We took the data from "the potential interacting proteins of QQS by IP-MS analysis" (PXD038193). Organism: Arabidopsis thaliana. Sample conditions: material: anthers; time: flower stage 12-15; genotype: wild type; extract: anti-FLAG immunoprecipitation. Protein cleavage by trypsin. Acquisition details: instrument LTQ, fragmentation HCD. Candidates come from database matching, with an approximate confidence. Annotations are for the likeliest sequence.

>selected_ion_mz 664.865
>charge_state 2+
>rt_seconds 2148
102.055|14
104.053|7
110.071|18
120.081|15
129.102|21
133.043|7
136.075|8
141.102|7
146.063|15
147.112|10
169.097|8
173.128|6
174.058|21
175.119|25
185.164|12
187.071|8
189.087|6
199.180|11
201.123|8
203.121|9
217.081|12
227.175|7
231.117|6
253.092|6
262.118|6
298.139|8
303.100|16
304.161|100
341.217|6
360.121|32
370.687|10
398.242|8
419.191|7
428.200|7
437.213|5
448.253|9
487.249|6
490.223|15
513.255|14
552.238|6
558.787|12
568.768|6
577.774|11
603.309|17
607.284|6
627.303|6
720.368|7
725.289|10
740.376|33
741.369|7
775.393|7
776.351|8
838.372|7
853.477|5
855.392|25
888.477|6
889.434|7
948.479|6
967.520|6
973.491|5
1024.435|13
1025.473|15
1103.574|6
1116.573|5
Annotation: y_1 = 147.112 | y_6 = 607.284 | y_7 = 720.368 | y_9 = 948.479 | y_11 = 1116.573 | y_11^2+ = 558.787 | y_1-H2O = 129.102 | a_2 = 185.164 | E immonium = 102.055 | C(cam) immonium = 133.043
Likeliest peptide: VIPAEVLVC[Carbamidomethyl]GGSK (probable)
Mods: carbamidomethylation on C9; Formula: C58H101N15O18S; Calculated monoisotopic mass: 1327.7170 Da; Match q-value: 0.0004; Residues the ladder does not order: V1-I2, P3-A4, E5-V6, V8-S12